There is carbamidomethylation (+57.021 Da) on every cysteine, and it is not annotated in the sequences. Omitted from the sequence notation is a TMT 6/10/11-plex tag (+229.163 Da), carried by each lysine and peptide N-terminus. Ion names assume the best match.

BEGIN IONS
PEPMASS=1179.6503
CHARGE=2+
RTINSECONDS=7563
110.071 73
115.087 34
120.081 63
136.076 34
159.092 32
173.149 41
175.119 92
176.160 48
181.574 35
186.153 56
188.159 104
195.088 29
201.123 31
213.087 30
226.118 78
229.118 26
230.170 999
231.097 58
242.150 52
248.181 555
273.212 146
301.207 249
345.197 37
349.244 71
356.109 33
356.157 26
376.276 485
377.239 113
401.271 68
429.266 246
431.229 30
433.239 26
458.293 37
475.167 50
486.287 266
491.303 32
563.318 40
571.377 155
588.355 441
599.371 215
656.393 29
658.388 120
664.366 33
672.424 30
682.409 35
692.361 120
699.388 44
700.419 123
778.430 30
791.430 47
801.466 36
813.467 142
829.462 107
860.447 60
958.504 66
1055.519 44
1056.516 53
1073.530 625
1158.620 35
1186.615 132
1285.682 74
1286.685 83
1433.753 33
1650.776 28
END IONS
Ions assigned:
- y1 +K, 376.276
- y2 +D, 491.303
- y3 +P, 588.355
- y5 +PQ, 813.467
- b1 +A, 301.207
- b2 +Q, 429.266
- b3 +G, 486.287
- b4 +L, 599.371
- b5 +T, 700.419
- b6 +E, 829.462
- b7 +E, 958.504
- b8 +D, 1073.530
- b9 +I, 1186.615
- b10 +V, 1285.682
- y4-17, 699.388
- b5-18, 682.409
- b8-18, 1055.519
- a1, 273.212
- a2, 401.271
- a3, 458.293
- a4, 571.377
- a5, 672.424
- a6, 801.466
- a9, 1158.620
- int DI-28, 201.123
- int PD, 213.087
- int PQ, 226.118
- int DI, 229.118
- int TE, 231.097
- int TEED, 475.167
- F immonium, 120.081
- cleaved tag, 230.170
- b8-18 13C, 1056.516
- b10 13C, 1286.685
Peptide: AQGLTEEDIVFLPQPDK (prob. 99%)
Molecular formula: C101[13C]8H174N22[15N]2O33
Monoisotopic mass: 2357.2884 Da
Share of listed intensity explained: 72%
From protein: Prostaglandin-H2 D-isomerase (Ptgds, O09114)
Residues whose order the peaks leave open: F11-L12, P13-Q14

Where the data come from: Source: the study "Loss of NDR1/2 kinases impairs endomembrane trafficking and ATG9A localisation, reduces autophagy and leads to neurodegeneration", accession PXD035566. Derived from Mus musculus. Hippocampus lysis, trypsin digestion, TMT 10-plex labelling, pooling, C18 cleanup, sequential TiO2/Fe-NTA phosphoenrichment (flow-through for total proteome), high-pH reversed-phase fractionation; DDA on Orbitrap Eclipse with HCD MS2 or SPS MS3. The sample: strain: C57BL/6J background; material: hippocampus; time: postnatal day 20; extract: total proteome (phospho-enrichment flow-through), high-pH reversed-phase fraction; tmt mix: 5 control and 5 Ndr1/2 double knockout hippocampi; fraction: high-pH fraction 4. Digestion enzyme: trypsin. Mass spectrometer Orbitrap Eclipse, fragmentation HCD.